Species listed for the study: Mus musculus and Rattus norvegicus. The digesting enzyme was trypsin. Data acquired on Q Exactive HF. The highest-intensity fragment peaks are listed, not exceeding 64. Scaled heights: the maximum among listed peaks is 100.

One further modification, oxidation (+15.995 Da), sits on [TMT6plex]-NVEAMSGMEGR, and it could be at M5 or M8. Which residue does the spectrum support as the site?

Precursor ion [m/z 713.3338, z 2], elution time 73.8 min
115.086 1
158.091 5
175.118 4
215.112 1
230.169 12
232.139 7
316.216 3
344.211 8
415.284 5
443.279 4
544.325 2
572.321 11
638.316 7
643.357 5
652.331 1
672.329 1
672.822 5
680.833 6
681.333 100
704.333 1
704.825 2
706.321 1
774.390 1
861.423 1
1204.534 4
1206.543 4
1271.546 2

There is a fit between b5 at 774.390 and b6 at 861.423 and M8, and none between b5 at 774.390 and b6 at 861.423 and M5. With the modification at M8, the peptide reads [TMT6plex]-NVEAMSGM[Oxidation]EGR.

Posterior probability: 95%
What each peak is: 158.091 [y1-NH3] | 175.118 [y1] | 215.112 [y2-NH3] | 230.169 [intact tag] | 232.139 [y2] | 316.216 [a1] | 344.211 [b1] | 415.284 [a2] | 443.279 [b2] | 544.325 [a3] | 572.321 [b3] | 643.357 [b4] | 681.333 [parent-CH4SO²⁺] | 704.333 [parent-H2O²⁺] | 704.825 [parent-NH3²⁺] | 774.390 [b5] | 861.423 [b6]